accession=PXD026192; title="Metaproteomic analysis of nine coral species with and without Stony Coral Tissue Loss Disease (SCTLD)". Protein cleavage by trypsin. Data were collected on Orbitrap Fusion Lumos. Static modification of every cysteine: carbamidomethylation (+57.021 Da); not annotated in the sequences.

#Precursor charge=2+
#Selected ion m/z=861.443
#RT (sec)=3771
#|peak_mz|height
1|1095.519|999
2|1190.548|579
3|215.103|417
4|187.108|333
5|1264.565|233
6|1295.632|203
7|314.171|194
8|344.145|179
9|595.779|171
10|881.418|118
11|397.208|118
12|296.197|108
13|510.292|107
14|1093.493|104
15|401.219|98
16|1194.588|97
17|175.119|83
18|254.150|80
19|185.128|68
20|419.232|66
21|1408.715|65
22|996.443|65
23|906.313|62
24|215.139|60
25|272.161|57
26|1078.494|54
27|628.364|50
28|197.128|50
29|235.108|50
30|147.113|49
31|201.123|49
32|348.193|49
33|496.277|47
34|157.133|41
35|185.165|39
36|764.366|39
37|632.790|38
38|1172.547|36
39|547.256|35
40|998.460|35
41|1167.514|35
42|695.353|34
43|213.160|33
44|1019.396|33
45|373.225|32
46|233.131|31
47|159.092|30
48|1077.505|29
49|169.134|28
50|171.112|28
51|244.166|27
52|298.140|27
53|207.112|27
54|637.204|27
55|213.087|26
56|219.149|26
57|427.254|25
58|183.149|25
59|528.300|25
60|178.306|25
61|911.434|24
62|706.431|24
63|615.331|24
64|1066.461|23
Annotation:
y1+ 175.12
y6+ 764.37
y7+ 911.43
y8+ 998.46
y9+ 1095.52
y10+ 1194.59
y11+ 1295.63
y12+ 1408.72
b2+ 215.10
b3+ 314.17
b4+ 427.25
b5+ 528.30
y9-H2O+ 1077.51
y9-NH3+ 1078.49
b5-H2O+ 510.29
a2+ 187.11
internal VP-CO 169.13
internal VI-CO 185.17
internal VP 197.13
internal TV 201.12
internal SF-CO 207.11
internal VI 213.16
internal IT 215.14
internal SF 235.11
Proposed peptide: DVVITVPSFFNQAER
Confidence: 90%
Lower-ranked matches: none in contention
Modified residues: none | Calculated monoisotopic mass: 1720.8784 Da | Observed mass: 1720.871 Da | Order not shown by the fragments: D1-V2, F10-E14
Apparently also in the isolation window: AISFIPPDGEFELMR, 2+, precursor 861.43. Ions: b2+ 185.13, b3+ 272.16, y5+ 695.35, y7+ 881.42, y8+ 996.44, y9+ 1093.49, y10+ 1190.55